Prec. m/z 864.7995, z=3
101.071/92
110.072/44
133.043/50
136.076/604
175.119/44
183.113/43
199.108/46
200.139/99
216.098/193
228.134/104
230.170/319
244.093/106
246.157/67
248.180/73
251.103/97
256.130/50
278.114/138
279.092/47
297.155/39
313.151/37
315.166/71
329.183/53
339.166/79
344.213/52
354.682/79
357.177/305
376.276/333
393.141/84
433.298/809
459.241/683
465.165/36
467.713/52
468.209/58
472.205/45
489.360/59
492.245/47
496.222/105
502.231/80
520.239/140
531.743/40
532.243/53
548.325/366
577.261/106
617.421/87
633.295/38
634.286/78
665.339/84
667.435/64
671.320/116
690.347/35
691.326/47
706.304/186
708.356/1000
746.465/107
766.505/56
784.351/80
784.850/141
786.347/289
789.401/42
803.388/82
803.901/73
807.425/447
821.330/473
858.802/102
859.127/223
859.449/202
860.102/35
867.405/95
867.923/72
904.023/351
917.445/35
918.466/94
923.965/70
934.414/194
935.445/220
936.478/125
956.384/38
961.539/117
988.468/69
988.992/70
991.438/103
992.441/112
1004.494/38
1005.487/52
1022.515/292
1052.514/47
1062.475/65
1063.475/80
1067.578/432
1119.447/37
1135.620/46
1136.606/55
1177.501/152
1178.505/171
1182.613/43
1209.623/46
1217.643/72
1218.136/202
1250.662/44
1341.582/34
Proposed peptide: [+229.1629]-NDPDDGK[+229.1629]EFEQIEQLK[+229.1629]
Est. probability: 0.99
Mods: a TMT 6/10/11-plex tag on the N-terminus, a TMT 6/10/11-plex tag on K7 and a TMT 6/10/11-plex tag on K16
Elemental formula: C105[13C]12H185N24[15N]3O38
Share of listed intensity explained: 27%
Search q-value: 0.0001
Taxon: Rattus norvegicus
Stretches of unproven order: P3-D4, G6-E8, F9-E10, Q11-I12
Explained peaks:
Imm-Q: 101.071
cleaved tag: 230.170
b(1): 344.213
y(1): 376.276
b(2): 459.241
y(2): 489.360
y(3): 617.421
b(8)++: 665.339
b(4): 671.320
y(4): 746.465
b(5): 786.347
b(10)++: 803.388
precursor-H2O+++: 858.802
precursor-NH3+++: 859.127
y(11)++: 904.023
b(12)++: 923.965
y(12)++: 961.539
b(14)++: 1052.514
y(14)++: 1067.578
b(7)-H2O: 1182.613

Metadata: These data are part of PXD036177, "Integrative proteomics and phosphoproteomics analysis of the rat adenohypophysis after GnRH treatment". Sample origin: Rattus norvegicus. Sample conditions: material: adenohypophysis; multiplexed conditions: negative control and GnRH (gonadorelin) treated. Cleaved with trypsin. Data were collected with HCD fragmentation on Q Exactive HF.